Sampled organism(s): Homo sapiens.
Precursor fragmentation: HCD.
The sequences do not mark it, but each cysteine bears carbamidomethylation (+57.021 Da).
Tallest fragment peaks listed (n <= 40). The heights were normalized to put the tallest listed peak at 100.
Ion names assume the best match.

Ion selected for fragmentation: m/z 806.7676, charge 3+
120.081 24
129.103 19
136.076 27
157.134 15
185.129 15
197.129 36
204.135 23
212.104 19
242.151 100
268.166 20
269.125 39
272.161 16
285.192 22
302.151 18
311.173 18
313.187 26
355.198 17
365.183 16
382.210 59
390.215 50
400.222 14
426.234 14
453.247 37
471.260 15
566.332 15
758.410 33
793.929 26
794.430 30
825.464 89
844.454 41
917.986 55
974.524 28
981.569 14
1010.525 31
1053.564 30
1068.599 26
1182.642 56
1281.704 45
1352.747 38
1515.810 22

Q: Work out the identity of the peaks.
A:
mz,ion
242.151,b3
825.464,y7
382.210,b5-18
1182.642,y10
917.986,y16^2+
390.215,y3
1281.704,y11
844.454,y15^2+
1352.747,y12
453.247,b6-18
758.410,y13^2+
1053.564,y19^2+
794.430,y14^2+ isotope
974.524,y17^2+
136.076,immonium Y
313.187,b4
793.929,y14^2+
1068.599,y9
120.081,immonium F
204.135,y2
285.192,a4
1515.810,y13
129.103,y1-18
272.161,int. LAS
566.332,b7-18
157.134,int. AL-28
471.260,b6
185.129,int. AL
981.569,y8
400.222,b5

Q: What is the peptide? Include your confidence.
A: GALASALFTAYAVNSRPPLQWGK
Confidence in the match: 90%

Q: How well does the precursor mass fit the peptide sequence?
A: The mass error is -1.9 ppm, as the calculated m/z is 806.7691.